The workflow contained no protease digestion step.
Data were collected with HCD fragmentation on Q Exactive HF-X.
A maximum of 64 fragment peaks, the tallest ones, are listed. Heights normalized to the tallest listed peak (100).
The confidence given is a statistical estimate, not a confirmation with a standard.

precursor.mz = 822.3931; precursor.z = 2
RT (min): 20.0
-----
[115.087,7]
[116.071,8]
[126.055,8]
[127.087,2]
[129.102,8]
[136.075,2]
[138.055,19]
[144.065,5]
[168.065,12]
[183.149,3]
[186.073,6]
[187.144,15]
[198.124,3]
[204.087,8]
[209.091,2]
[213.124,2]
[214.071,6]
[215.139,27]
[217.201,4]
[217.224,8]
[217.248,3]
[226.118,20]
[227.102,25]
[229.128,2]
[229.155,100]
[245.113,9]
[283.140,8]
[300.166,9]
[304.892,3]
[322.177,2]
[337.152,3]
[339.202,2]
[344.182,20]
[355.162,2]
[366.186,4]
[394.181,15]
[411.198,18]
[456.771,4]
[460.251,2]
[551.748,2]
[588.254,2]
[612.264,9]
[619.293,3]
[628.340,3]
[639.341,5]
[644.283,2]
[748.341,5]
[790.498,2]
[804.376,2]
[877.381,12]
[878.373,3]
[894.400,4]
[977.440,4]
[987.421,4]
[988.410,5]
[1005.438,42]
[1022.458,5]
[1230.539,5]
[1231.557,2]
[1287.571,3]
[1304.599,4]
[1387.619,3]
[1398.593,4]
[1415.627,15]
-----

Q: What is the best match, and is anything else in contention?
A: NAAHPQEEQPQGQPI
Match probability: 0.99

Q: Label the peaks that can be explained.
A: {"y2": 229.155, "y6": 639.341, "b4": 394.181, "b6": 619.293, "b7": 748.341, "b8": 877.381, "b9": 1005.438, "b10 2+": 551.748, "b11": 1230.539, "b12": 1287.571, "b12 2+": 644.283, "b13": 1415.627, "y3-H2O": 339.202, "b9-H2O": 987.421, "b9-NH3": 988.410, "b13-NH3": 1398.593, "a3": 229.128, "a4": 366.186, "a9": 977.440, "internal PQG": 283.140, "internal PQE-H2O": 337.152, "internal PQE": 355.162, "internal QPQG": 411.198, "internal PQEEQ": 612.264}

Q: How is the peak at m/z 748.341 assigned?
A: m/z 748.341: b7, the first 7 residues (NAAHPQE), charge 1+.